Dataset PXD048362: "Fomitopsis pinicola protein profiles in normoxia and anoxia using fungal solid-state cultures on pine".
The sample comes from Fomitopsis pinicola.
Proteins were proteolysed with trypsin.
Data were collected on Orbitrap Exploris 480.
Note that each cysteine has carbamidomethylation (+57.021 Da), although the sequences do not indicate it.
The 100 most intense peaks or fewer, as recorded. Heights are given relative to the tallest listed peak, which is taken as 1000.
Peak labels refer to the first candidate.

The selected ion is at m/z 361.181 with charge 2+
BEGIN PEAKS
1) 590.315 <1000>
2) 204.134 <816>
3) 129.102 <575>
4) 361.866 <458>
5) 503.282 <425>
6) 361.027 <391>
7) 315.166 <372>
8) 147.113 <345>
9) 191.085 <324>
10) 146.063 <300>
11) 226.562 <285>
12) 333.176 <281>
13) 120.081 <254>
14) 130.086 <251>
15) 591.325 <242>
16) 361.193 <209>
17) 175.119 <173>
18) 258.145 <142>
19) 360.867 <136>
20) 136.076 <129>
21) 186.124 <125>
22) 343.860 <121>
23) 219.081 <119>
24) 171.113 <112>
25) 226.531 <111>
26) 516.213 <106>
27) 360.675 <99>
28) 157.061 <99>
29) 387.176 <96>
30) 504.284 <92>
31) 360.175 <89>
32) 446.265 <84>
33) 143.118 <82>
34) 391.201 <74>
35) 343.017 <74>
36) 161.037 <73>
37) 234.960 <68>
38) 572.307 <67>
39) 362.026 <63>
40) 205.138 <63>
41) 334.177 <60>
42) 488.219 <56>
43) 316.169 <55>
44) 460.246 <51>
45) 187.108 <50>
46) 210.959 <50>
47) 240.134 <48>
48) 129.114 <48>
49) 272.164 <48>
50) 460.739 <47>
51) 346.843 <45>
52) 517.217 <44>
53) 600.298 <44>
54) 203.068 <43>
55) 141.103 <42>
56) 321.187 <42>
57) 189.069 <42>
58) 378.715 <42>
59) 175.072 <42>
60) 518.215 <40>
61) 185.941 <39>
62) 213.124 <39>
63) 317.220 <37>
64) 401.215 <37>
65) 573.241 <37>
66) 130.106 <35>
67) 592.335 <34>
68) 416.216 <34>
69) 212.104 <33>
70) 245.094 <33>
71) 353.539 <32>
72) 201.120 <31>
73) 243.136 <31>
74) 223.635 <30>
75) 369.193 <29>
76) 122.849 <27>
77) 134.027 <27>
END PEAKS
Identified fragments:
147.11	y1
204.13	y2
333.18	y3
446.27	y4
223.64	y4^2+
503.28	y5
590.32	y6
219.08	b2
129.10	y1-18
130.09	y1-17
186.12	y2-18
187.11	y2-17
315.17	y3-18
243.14	y5-18^2+
572.31	y6-18
191.09	a2
143.12	internal-GL-28
171.11	internal-GL
240.13	internal-SGL-18
258.15	internal-SGL
130.11	y1-18 iso1
205.14	y2 iso1
316.17	y3-18 iso1
334.18	y3 iso1
504.28	y5 iso1
Candidates, best first:
#1 MSGLEGK (very strong)
Chemical formula: C29H52N8O11S
Theoretical neutral mass: 720.3476 Da
Bond coverage: 6 of 6
From protein: NAD-binding protein (FOMPIDRAFT_1026770, S8EP34)
Residues: 93-99
Measured neutral mass: 720.347 Da
Order not fixed by the main ion series: none